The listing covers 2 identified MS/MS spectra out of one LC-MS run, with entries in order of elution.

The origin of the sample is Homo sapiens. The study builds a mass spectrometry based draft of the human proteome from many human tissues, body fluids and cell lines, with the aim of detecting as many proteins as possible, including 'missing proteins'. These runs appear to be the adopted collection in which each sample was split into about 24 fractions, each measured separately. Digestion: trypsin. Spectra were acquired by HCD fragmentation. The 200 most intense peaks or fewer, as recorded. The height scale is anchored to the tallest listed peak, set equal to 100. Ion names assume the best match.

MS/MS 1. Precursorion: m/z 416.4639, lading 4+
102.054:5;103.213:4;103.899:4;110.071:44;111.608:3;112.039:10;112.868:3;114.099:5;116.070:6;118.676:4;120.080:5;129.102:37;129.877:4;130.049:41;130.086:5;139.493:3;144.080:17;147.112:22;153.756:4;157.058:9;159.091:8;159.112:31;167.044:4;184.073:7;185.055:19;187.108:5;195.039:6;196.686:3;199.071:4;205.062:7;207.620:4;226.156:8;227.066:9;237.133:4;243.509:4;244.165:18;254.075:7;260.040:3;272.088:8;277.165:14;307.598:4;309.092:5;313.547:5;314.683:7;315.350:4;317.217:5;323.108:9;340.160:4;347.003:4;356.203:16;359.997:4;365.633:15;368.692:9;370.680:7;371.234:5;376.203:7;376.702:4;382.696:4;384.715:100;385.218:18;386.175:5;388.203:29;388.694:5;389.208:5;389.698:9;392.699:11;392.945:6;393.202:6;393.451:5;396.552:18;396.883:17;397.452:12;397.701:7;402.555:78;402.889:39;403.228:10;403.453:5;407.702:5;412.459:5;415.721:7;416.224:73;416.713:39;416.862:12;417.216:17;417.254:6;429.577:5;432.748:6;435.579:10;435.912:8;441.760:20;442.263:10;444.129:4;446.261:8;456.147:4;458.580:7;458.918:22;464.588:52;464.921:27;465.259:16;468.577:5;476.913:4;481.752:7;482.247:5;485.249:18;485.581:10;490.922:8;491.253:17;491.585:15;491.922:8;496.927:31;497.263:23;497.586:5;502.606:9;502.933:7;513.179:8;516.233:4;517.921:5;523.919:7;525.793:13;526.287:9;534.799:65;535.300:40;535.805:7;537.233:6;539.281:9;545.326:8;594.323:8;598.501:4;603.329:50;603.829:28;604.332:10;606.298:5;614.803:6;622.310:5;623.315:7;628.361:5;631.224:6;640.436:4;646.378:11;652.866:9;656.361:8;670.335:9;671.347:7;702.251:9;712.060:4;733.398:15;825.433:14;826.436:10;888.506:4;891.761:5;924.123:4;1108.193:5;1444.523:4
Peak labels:
147.112,y1+
244.165,y2+
441.760,y7++
534.799,y8++
603.329,y9++
402.555,y9+++
652.866,y10++
435.579,y10+++
464.588,y11+++
502.606,y12+++
272.088,b2+
129.102,y1-H2O+
130.086,y1-NH3+
226.156,y2-H2O+
525.793,y8-H2O++
526.287,y8-NH3++
594.323,y9-H2O++
254.075,b2-H2O+
130.049,a1+
102.054,imm. E
110.071,imm. H
159.091,imm. W
402.889,y9+++ M+1
435.912,y10+++ M+1
442.263,y7++ M+1
464.921,y11+++ M+1
465.259,y11+++ M+2
535.300,y8++ M+1
535.805,y8++ M+2
603.829,y9++ M+1
604.332,y9++ M+2
Top candidate: [+42.0106]-DNSVHWERPQKPK
ID confidence: secure
Mods: acetylation on the N-terminus; Formula: C73H111N23O22; Calculated monoisotopic mass: 1661.8274 Da; Protein: Alpha-2-macroglobulin (A2M, P01023)

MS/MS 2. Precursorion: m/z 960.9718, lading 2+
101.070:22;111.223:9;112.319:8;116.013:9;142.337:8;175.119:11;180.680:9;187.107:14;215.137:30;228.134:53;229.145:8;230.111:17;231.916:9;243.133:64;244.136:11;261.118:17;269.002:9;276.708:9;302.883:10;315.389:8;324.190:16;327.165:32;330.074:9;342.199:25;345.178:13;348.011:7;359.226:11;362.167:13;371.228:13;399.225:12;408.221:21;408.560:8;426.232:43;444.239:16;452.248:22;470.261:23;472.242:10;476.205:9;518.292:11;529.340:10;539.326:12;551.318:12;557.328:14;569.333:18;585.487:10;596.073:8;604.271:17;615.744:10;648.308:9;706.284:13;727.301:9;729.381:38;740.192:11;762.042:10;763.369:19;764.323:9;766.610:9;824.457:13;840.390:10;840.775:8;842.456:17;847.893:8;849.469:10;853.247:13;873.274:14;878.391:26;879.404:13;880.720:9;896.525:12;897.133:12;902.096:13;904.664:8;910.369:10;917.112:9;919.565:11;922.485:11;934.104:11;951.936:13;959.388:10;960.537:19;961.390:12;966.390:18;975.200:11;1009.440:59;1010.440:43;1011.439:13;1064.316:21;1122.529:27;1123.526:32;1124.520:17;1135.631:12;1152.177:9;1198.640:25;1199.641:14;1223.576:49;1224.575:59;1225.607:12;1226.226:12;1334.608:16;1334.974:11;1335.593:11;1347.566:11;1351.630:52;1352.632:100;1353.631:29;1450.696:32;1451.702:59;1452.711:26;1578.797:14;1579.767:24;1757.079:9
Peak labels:
175.119,y1+
518.292,y4+
763.369,y6+
878.391,y7+
1009.440,y8+
1122.529,y9+
1223.576,y10+
1352.632,y11+
1451.702,y12+
1579.767,y13+
243.133,b2+
342.199,b3+
470.261,b4+
569.333,b5+
1334.608,y11-H2O+
1335.593,y11-NH3+
324.190,b3-H2O+
452.248,b4-H2O+
551.318,b5-H2O+
215.137,a2+
101.070,imm. Q
244.136,b2+ M+1
1010.440,y8+ M+1
1011.439,y8+ M+2
1123.526,y9+ M+1
1224.575,y10+ M+1
1353.631,y11+ M+1
1452.711,y12+ M+1
Top candidate: ELVQVQ[+0.9840]TLMDNMTLER
ID confidence: secure
Mods: deamidation on Q6; Formula: C80H137N21O29S2; Calculated monoisotopic mass: 1919.9332 Da; Protein: Early endosome antigen 1 (EEA1, Q15075)